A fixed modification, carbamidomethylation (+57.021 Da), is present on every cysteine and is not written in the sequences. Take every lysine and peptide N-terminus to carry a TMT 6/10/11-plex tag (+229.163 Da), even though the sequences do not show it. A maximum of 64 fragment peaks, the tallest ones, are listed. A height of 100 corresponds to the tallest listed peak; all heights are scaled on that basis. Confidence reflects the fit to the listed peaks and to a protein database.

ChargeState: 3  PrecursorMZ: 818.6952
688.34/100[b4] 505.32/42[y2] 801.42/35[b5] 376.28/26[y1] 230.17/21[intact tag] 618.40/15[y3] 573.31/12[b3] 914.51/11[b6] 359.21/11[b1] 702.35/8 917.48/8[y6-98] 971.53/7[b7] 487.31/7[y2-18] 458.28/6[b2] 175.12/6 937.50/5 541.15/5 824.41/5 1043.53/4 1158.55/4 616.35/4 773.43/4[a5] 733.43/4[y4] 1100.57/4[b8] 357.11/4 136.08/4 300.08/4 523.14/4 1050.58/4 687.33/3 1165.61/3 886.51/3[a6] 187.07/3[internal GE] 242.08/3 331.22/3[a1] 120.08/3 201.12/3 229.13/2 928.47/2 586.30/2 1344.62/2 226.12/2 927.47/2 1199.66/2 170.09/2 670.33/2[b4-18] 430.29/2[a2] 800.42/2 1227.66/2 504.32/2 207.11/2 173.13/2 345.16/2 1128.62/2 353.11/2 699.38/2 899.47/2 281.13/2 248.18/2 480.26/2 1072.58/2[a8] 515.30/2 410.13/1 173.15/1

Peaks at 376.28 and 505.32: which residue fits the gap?
The peaks are 129.04 apart, matching glutamate (E) with residue mass 129.04.

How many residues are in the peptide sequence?
17 residues.

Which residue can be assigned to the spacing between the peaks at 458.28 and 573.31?
The two peaks differ by 115.03; this matches aspartate (D), residue mass 115.03.

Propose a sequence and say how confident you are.
1. EVDDILGEGS(ph)DDS(ph)DIEK	0.99

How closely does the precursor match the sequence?
The computed m/z is 818.6920; the error is therefore +3.9 ppm.

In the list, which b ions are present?
b1, b2, b3, b4, b5, b6, b7 and b8.

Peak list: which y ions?
y1, y2, y3 and y4.